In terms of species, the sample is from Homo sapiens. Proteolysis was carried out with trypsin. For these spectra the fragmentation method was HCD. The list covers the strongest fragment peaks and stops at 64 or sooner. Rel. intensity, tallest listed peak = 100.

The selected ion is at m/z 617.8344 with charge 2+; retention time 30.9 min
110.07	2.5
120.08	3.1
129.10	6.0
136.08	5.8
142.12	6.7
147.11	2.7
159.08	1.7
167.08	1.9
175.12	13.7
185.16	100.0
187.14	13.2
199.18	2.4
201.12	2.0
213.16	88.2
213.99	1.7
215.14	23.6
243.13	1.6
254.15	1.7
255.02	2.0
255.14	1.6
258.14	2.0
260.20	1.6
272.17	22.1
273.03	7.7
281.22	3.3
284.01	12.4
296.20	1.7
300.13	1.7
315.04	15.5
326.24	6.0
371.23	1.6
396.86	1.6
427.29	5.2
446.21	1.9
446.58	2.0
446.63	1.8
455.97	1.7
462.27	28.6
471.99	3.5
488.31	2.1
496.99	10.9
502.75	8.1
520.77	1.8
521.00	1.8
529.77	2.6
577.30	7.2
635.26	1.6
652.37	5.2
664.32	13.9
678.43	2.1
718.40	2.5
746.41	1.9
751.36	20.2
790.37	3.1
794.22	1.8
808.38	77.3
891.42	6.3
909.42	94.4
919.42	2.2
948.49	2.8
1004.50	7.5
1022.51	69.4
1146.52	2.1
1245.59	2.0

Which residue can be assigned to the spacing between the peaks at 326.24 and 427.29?
The interval measures 101.05 and matches threonine (T), residue mass 101.05.

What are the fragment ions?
{"y1": 175.12, "y4": 462.27, "y5": 577.30, "y6": 664.32, "y7": 751.36, "y8": 808.38, "y9": 909.42, "y10": 1022.51, "b2": 213.16, "b3": 326.24, "b4": 427.29, "y8-H2O": 790.37, "y9-H2O": 891.42, "y9-H2O 2+": 446.21, "y10-H2O": 1004.50, "y10-H2O 2+": 502.75, "a2": 185.16, "int. TG": 159.08, "int. IT-CO": 187.14, "int. TV": 201.12, "int. IT": 215.14}

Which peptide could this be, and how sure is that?
#1 VIITGSSDSTVR 99%

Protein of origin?
F-box/WD repeat-containing protein 1A (BTRC, Q9Y297), residues 355 to 366.

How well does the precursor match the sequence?
A theoretical m/z of 617.8355 puts the error at -1.8 ppm.

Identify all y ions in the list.
y1, y4, y5, y6, y7, y8, y9 and y10.

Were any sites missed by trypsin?
The peptide contains none.